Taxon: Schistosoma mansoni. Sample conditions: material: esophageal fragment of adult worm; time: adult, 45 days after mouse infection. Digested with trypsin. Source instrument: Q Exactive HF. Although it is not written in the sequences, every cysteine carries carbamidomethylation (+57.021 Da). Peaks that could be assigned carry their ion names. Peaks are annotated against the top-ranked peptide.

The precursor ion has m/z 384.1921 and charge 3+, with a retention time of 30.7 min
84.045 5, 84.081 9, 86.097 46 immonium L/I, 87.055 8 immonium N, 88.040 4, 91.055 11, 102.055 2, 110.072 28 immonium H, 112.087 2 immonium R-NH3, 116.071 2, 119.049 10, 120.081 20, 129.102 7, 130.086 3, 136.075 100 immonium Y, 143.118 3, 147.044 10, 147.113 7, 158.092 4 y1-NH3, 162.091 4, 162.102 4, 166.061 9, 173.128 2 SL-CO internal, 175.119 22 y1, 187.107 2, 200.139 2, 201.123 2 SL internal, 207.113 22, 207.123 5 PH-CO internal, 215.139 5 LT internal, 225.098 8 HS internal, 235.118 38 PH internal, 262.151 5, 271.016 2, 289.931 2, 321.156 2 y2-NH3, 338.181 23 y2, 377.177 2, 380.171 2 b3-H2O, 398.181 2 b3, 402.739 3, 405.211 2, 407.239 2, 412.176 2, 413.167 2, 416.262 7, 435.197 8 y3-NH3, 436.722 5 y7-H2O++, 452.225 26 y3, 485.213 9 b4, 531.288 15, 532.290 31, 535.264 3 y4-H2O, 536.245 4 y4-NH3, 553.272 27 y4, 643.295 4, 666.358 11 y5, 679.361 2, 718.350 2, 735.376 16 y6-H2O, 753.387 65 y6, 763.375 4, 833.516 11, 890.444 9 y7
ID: YPHSLTNYR, 99%
Molecular formula: C52H75N15O15
Precursor mass error: -1.9 ppm
Share of listed intensity explained: 67%
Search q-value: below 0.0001
Neutral mass: 1149.554 Da
Order not shown by the fragments: Y1-P2